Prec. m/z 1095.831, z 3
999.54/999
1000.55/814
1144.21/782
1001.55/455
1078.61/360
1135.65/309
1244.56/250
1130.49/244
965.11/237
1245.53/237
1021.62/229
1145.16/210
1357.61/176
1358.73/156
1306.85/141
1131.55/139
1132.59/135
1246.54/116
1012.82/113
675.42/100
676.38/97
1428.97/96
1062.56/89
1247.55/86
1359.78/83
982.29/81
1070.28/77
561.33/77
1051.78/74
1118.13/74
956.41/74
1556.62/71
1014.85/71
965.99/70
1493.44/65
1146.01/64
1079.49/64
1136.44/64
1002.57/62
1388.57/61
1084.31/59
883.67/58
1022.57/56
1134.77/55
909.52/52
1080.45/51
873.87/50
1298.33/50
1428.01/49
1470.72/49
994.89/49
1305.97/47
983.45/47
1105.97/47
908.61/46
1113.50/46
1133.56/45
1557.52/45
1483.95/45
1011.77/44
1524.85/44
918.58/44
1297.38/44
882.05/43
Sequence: ADNNFNKEQ(deam)QN(deam)AFYEILNMPNLNEEQR (0.25); else ADNN(deam)FNKEQQN(deam)AFYEILNMPNLNEEQR (0.10); else ADNNFNKEQ(deam)Q(deam)NAFYEILNMPNLNEEQR (0.10); else ADNNFN(deam)KEQQN(deam)AFYEILNMPNLNEEQR (0.10)
The doubt is over which residue is modified.
Precursor neutral mass: 3284.471 Da
Ions assigned for the leading candidate: 561.33: y4, 675.42: y5, 999.54: y8, 1130.49: y9, 1244.56: y10, 1357.61: y11, 1470.72: y12, 882.05: y14++, 1493.44: y24++, 1062.56: b9, 908.61: b15++, 965.11: b16++, 1021.62: b17++, 1078.61: b18++, 1144.21: b19++, 1113.50: y9-NH3, 1000.55: y8 isotope, 1131.55: y9 isotope, 1245.53: y10 isotope, 1358.73: y11 isotope

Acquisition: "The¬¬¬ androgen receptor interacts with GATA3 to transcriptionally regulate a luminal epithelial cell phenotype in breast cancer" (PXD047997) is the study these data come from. The sample originates from Homo sapiens. Sample conditions: material: breast cancer cell line chromatin; extract: chromatin immunoprecipitation (RIME). The protein sample was treated with trypsin for digestion. Instrument: LTQ Orbitrap Velos; fragmentation: CID. Fragment masses are of low resolution, good to about 0.5 m/z.